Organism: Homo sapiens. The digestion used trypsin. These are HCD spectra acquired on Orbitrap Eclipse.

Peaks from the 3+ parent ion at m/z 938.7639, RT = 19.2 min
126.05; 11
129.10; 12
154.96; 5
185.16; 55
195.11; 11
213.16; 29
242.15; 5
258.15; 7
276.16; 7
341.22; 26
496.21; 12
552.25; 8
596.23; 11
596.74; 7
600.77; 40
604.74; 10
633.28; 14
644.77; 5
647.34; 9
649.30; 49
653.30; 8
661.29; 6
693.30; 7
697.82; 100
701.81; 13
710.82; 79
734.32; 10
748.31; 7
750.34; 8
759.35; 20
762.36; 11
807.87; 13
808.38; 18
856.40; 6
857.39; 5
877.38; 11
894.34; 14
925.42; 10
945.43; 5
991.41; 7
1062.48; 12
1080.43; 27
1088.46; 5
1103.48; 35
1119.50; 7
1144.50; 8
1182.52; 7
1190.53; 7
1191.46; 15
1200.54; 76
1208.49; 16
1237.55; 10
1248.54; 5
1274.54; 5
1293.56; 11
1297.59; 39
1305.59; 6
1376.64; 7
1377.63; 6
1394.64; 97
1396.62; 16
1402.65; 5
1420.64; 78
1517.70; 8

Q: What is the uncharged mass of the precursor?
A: 2813.270 Da, from (m/z − 1.00728) × 3.

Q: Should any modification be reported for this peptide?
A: Yes, the peptide bears carbamidomethylation on C5.

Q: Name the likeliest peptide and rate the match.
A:
1. VIQWC[Carbamidomethyl]THHKDDPPPPEDDENKEK, 99%

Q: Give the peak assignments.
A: {"y1-H2O": 129.10, "a2": 185.16, "internal PP": 195.11, "b2": 213.16, "internal IQ": 242.15, "y2-H2O": 258.15, "y2": 276.16, "b3": 341.22, "internal HKDD": 496.21, "y9++": 552.25, "y10++": 600.77, "y5": 647.34, "y11++": 649.30, "y12++": 697.82, "b11-H2O++": 701.81, "b11++": 710.82, "b12-H2O++": 750.34, "b12++": 759.35, "y6": 762.36, "b13++": 807.87, "b14++": 856.40, "y7": 877.38, "y16++": 945.43, "b8": 1062.48, "y9": 1103.48, "y19++": 1144.50, "y10-H2O": 1182.52, "y10": 1200.54, "y20++": 1237.55, "y11": 1297.59, "y12-H2O": 1376.64, "y12-NH3": 1377.63, "y12": 1394.64, "b11-H2O": 1402.65, "b11": 1420.64, "b12": 1517.70}

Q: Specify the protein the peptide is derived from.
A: S-phase kinase-associated protein 1 (SKP1, P63208), residues 58 to 80.

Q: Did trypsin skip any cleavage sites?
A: Missed cleavage count: 2; located after K9 and K21.

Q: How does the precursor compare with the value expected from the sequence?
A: By calculation the m/z is 938.7644, which means an error of -0.6 ppm.

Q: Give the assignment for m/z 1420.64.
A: m/z 1420.64 corresponds to b11, i.e. the first 11 residues (VIQWCTHHKDD), charge 1+.